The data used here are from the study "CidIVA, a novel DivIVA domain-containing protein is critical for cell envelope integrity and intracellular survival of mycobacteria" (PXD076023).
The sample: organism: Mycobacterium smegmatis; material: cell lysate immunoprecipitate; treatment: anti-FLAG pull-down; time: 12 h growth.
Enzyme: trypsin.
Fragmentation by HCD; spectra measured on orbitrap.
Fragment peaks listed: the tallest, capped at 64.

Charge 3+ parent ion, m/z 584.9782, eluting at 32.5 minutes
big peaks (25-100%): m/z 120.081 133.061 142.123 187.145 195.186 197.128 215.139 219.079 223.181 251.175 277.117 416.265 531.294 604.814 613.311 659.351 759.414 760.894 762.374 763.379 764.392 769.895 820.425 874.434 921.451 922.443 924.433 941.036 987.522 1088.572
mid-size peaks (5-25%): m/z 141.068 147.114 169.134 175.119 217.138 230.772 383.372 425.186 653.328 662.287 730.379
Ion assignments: y1 (175.119) | a2 (187.145) | b2-H2O (197.128) | b2 (215.139) | y3 (416.265) | y4 (531.294) | y11-NH3++ (604.814) | y11++ (613.311) | y5 (659.351) | y6 (730.379) | y14-H2O++ (760.894) | y14++ (769.895) | y15++ (820.425) | y8 (874.434) | y9 (987.522) | y10 (1088.572)
Sequence: LTAIEHTLGSAQDQLR - 99%
PTMs: none | Bonds covered: 11 of 15 | Order taken from the database: A3-E5, G9-S10, Q14-L15